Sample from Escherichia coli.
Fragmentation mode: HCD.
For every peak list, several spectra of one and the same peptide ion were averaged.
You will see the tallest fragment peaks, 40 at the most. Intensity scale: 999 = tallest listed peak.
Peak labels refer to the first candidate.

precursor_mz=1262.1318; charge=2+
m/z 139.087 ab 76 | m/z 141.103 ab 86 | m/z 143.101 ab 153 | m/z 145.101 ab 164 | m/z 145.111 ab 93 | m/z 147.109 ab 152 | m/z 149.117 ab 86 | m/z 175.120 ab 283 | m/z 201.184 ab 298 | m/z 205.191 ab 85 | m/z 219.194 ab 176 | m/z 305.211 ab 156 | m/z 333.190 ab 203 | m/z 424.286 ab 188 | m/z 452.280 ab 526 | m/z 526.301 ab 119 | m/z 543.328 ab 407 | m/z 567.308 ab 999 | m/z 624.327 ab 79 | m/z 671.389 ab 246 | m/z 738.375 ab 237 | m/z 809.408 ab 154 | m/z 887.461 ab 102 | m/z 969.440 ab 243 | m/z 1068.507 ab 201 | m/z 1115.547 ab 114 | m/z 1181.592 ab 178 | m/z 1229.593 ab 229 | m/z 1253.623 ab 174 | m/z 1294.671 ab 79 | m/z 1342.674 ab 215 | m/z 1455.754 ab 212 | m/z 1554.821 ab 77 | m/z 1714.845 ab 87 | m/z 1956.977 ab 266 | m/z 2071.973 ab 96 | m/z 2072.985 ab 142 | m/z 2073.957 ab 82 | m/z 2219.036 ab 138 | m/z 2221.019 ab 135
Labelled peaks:
  567.31 b2
  452.28 b1
  543.33 y5
  175.12 y1
  1956.98 y18
  671.39 y6
  969.44 b6
  738.38 b4
  1229.59 y11
  1342.67 y12
  1455.75 y13
  333.19 y3
  1068.51 b7
  424.29 a1
  1181.59 b8
  1253.62 parent-NH3²⁺
  305.21 whole tag
  809.41 b5
  2072.99 y19 iso1
  526.30 y5-NH3
  1115.55 y10
  887.46 y8
  2071.97 y19
  1714.85 y15
  2073.96 y19 iso2
  1294.67 b9
  624.33 b3
  1554.82 y14
Suggested sequence: [iTRAQ8plex]-FDGNAC[Carbamidomethyl]VLLNNNSEQPIGTR (prob. 99%)
PTMs: an iTRAQ 8-plex tag on the N-terminus and carbamidomethylation on C6; Theoretical neutral mass: 2522.2490 Da; Explained intensity: 79%; Cleavages seen: 15 of 19; Protein: Large ribosomal subunit protein uL14 (rplN, P0ADY3); Location: 79-98; Stretches of unproven order: S13-E14, P16-I17, G18-T19